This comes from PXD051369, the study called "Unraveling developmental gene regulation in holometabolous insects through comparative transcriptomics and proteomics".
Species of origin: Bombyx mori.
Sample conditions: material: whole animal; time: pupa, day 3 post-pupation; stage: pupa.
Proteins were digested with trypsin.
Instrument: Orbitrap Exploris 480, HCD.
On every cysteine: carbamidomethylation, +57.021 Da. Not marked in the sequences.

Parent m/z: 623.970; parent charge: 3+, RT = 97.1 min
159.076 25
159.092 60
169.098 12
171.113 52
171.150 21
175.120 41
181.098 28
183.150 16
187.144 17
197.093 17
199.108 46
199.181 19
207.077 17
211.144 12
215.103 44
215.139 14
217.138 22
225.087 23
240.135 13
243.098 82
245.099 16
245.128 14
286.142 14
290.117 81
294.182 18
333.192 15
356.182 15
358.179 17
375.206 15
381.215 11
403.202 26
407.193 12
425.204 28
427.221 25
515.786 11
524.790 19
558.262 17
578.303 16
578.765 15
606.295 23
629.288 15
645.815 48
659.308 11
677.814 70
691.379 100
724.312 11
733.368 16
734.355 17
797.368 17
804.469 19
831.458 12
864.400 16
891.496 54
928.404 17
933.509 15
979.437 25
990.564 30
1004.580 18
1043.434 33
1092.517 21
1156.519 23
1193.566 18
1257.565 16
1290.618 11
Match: TGMLLPTLDMTMM[Oxidation]KDR [0.55]; else TGMLLPTLDMTM[Oxidation]MKDR [0.45]
The site of the modification is ambiguous.
Precursor neutral mass: 1868.888 Da
What each peak is for the leading candidate:
159.076 b2
175.120 y1
290.117 b3
375.206 a4
403.202 b4
427.221 int(PTLD)
558.262 int(PTLDM)
578.765 y9 2+
629.288 y10 2+
645.815 y11-CH4SO 2+
659.308 int(PTLDMT)
677.814 y11 2+
733.368 y6-CH4SO
734.355 y12 2+
797.368 y6
928.404 y7
979.437 y8-CH4SO
1043.434 y8
1092.517 y9-CH4SO
1156.519 y9
1193.566 y10-CH4SO
1257.565 y10
1290.618 y11-CH4SO